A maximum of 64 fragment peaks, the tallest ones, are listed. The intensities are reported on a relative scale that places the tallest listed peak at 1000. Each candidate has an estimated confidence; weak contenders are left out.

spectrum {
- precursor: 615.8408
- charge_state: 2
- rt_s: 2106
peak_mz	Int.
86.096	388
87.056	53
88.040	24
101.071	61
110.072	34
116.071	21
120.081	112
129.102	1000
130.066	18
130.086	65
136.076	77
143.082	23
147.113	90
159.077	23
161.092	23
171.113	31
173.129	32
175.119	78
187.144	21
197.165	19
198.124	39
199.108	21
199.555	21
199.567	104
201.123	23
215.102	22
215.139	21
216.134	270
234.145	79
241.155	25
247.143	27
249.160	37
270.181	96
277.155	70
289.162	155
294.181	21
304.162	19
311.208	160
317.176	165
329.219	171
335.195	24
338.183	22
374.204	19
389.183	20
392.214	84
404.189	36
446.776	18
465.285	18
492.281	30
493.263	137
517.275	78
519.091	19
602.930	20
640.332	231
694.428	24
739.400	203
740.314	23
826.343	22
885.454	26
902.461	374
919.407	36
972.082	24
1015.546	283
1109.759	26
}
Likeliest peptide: SKLYVFTGTSK (confident, 99%)
Mods: none
Precursor error: +1.2 ppm
Explained peaks: 86.096 Imm-L/I | 120.081 Imm-F | 129.102 y1-18 | 130.086 y1-17 | 136.076 Imm-Y | 147.113 y1 | 159.077 internal TG | 198.124 b2-18 | 199.108 b2-17 | 216.134 b2 | 234.145 y2 | 247.143 internal VF | 249.160 internal LY-28 | 277.155 internal LY | 311.208 b3-18 | 329.219 b3 | 335.195 y3 | 374.204 y4-18 | 392.214 y4 | 492.281 b4 | 493.263 y5 | 640.332 y6 | 739.400 y7 | 902.461 y8 | 1015.546 y9

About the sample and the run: Taxon: Schistosoma mansoni. The peptides come from proteins digested with trypsin.